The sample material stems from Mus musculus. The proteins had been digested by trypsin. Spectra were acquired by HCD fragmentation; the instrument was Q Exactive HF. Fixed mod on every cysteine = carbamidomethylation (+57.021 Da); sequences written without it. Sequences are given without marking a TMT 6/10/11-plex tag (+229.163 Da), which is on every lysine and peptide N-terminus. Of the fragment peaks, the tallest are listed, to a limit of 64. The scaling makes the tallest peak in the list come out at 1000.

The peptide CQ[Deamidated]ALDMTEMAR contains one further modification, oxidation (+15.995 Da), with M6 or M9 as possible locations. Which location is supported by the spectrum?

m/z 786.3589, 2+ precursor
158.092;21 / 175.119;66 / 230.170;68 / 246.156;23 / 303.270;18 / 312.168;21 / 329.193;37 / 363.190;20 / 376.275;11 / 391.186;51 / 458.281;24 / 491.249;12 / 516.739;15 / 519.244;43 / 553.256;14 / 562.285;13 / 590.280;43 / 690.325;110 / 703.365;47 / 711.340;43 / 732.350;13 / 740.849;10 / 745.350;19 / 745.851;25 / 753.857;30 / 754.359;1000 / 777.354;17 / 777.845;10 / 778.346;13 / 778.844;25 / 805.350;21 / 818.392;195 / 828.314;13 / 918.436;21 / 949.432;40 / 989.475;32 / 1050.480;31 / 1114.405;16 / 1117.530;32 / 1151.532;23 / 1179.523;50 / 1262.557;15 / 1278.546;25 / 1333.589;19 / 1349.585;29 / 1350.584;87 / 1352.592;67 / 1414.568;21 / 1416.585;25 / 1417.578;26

Assigned site M9: CQ[Deamidated]ALDMTEM[Oxidation]AR. Placement on M9 fits b6 at 949.432, b7 at 1050.480 and b8 at 1179.523; placement on M6 does not.

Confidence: almost certain
Peak assignments: y1 175.119; y2 246.156; b2 519.244; b3 590.280; b4 703.365; b5 818.392; b6 949.432; b7 1050.480; b8 1179.523; y1-NH3 158.092; y3-CH4SO 329.193; y6-CH4SO 690.325; y7-CH4SO 805.350; y8-CH4SO 918.436; y9-CH4SO 989.475; b9-CH4SO 1262.557; b10-CH4SO 1333.589; a2 491.249; a3 562.285; a8 1151.532; precursor-CH4SO++ 754.359; precursor-H2O++ 777.354; precursor-NH3++ 777.845; intact tag 230.170; precursor-NH3++ isotope 778.346; precursor-NH3++ 2nd isotope 778.844